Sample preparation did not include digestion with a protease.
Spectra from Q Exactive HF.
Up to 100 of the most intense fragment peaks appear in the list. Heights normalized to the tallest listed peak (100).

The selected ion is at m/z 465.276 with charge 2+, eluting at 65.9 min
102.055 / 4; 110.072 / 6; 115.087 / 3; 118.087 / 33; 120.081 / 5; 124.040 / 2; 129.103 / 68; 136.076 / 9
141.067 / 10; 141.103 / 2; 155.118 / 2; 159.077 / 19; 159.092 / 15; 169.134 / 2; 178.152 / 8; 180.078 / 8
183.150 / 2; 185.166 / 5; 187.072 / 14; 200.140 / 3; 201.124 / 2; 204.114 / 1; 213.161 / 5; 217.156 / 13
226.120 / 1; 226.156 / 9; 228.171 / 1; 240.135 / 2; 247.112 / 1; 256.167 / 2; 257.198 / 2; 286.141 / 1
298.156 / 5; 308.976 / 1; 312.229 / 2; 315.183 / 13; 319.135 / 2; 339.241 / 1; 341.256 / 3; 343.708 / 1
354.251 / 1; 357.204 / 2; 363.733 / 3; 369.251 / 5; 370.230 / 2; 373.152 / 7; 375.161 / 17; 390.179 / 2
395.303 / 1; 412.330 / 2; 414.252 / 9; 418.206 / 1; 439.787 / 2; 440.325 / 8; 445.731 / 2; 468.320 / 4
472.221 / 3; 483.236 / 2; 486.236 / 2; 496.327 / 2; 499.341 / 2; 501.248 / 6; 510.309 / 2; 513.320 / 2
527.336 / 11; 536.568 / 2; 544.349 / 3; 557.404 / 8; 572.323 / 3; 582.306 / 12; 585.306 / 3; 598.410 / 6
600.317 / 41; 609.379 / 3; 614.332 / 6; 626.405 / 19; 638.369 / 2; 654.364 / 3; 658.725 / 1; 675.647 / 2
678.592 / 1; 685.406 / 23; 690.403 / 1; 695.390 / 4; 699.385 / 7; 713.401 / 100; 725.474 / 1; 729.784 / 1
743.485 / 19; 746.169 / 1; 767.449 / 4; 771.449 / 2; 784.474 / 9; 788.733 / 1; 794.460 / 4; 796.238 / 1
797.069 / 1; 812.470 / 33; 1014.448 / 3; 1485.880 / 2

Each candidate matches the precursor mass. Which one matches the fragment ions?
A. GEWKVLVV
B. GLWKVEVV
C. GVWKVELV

It's A: GEWKVLVV.

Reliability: high, 99%
Identified fragments: E immonium = 102.055, y1 = 118.087, a2 = 159.077, W immonium = 159.092, internal-VL-CO = 185.166, b2 = 187.072, internal-VL = 213.161, y2 = 217.156, internal-KV = 228.171, y3-H2O = 312.229, internal-WK = 315.183, internal-KVL = 341.256, b6^2+ = 357.204, y6-NH3^2+ = 363.733, b3 = 373.152, internal-WKV = 414.252, internal-KVLV = 440.325, b4-H2O = 483.236, b4 = 501.248, internal-WKVL = 527.336, y5 = 557.404, a5 = 572.323, b5-H2O = 582.306, b5 = 600.317, a6 = 685.406, b6-H2O = 695.390, b6 = 713.401, y6 = 743.485, a7 = 784.474, b7-H2O = 794.460, b7 = 812.470